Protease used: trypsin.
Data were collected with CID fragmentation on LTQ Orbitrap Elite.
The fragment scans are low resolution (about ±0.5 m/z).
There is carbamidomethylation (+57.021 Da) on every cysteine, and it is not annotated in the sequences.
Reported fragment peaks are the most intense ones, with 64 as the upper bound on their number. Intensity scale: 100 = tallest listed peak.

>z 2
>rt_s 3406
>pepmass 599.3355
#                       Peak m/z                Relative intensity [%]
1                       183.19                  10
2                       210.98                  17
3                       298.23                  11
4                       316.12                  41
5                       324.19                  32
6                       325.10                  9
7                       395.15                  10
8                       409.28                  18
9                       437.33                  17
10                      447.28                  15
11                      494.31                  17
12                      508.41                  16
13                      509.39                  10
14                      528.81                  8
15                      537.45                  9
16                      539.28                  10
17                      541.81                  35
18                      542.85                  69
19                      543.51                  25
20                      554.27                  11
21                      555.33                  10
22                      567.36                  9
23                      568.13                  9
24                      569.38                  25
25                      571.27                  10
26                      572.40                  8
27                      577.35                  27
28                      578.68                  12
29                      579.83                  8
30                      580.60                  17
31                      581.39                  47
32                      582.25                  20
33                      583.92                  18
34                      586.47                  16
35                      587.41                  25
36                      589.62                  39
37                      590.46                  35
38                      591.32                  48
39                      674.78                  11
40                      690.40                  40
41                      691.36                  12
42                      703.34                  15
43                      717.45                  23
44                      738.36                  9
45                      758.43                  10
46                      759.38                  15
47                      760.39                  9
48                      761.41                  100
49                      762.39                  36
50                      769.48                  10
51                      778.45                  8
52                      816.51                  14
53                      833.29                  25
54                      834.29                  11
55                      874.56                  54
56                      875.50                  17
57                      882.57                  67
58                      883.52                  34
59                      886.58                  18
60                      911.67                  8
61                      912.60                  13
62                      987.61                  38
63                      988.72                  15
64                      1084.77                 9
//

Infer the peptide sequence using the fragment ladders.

For precursor m/z 599.3355 and charge 2+: neutral mass 1196.656 Da.

Starting from water plus a proton (19.018), the y series reads from the C-terminus:
y2 316.12: +297.10 = perhaps C(+57.02) + H (order unknown)
y4 591.32: +275.20 = perhaps C(+57.02) + D, or F + K/Q, or K/Q + M(+15.99) (order unknown)
y5 690.40: +99.08 = V
y6 761.41: +71.01 = A
y7 874.56: +113.15 = L/I
y8 987.61: +113.05 = L/I
y9 1084.77: +97.16 = P
MH+ - last y ion: 112.89 = L/I

Reading from the N-terminal end, the b series starts at a proton (1.007):
b 324.19: +323.18 = perhaps C(+57.02) + Y, or H + W (order unknown)
b 437.33: +113.14 = L/I
b 508.41: +71.08 = A
b 882.57: +374.16 = an unread stretch
Taking water and the last b ion from MH+ leaves 297.08 = perhaps C(+57.02) + H (order unknown)

Putting the steps together: LPLLAV<275.20><297.10>. This is not a full sequence. Any L could be I.

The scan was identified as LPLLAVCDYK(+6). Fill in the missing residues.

- C(cam)D: calculated 275.058, observed 275.20
- YK(+6): calculated 297.178, observed 297.10
The whole peptide comes to 1196.657 Da, against 1196.656 measured.

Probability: 0.99
Matched peaks: y2 (316.12), y4 (591.32), y5 (690.40), y6 (761.41), y7 (874.56), y8 (987.61), y8^2 (494.31), y9 (1084.77), y9^2 (542.85), b3 (324.19), b4 (437.33), b5 (508.41), b8 (882.57), y2-H2O (298.23), a2 (183.19), y5+i (691.36), y6+i (762.39), y7+i (875.50), b8+i (883.52), y8+i (988.72)